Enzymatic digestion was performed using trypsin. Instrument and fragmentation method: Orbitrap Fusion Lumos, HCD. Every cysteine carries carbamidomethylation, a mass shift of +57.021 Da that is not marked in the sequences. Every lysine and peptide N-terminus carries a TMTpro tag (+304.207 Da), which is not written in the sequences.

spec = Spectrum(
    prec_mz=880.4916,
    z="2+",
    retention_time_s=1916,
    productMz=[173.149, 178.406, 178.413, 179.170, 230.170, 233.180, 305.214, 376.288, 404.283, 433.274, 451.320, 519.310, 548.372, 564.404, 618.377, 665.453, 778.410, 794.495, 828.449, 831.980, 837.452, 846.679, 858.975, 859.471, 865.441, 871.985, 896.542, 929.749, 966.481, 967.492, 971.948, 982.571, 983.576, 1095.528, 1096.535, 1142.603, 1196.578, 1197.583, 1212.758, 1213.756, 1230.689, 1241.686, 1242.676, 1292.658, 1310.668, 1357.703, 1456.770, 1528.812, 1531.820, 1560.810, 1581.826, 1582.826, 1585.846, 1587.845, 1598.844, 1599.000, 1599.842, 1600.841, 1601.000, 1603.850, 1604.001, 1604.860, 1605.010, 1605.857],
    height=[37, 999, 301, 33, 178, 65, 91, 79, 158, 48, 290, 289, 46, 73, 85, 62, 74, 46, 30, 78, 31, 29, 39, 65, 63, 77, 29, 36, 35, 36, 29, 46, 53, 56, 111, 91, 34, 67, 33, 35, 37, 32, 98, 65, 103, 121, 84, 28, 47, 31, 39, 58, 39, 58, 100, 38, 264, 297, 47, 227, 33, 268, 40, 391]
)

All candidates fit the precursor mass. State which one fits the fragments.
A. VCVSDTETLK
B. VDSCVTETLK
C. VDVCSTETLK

Pick C, VDVCSTETLK. The number of matched b and y ions is 9 for A, 11 for B and 14 for C.

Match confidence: high, 99%
Interpreted peaks: 451.320: y1 | 564.404: y2 | 665.453: y3 | 794.495: y4 | 982.571: y6 | 1142.603: y7 | 404.283: b1 | 519.310: b2 | 618.377: b3 | 778.410: b4 | 865.441: b5 | 966.481: b6 | 1095.528: b7 | 1196.578: b8 | 376.288: a1 | 837.452: a5 | 871.985: parent-17^2 | 305.214: tag ion | 967.492: b6 M+1 | 983.576: y6 M+1